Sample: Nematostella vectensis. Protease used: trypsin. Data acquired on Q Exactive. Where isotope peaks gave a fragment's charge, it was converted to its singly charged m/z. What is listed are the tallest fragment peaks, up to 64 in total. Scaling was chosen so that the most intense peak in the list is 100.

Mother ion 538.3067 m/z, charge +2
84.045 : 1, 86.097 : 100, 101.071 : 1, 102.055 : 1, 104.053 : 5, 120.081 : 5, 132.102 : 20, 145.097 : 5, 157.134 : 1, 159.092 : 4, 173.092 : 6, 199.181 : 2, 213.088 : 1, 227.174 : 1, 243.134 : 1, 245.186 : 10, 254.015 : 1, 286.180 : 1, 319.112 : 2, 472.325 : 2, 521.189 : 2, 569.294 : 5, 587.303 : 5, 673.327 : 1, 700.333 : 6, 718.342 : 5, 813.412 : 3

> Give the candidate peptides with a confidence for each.
1. TALETAMLLL - almost certain, 99%

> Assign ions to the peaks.
84.045 Imm-E-H2O | 86.097 Imm-L/I | 102.055 Imm-E | 104.053 Imm-M | 132.102 y1 | 145.097 a2 | 173.092 b2 | 227.174 y2-H2O | 243.134 internal LE | 245.186 y2 | 286.180 b3 | 569.294 b6-H2O | 587.303 b6 | 700.333 b7-H2O | 718.342 b7 | 813.412 b8-H2O

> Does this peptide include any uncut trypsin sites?
None were missed.

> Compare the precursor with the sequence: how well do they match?
Calculation gives m/z 538.3070, hence an error of -0.6 ppm.

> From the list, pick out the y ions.
y1 and y2.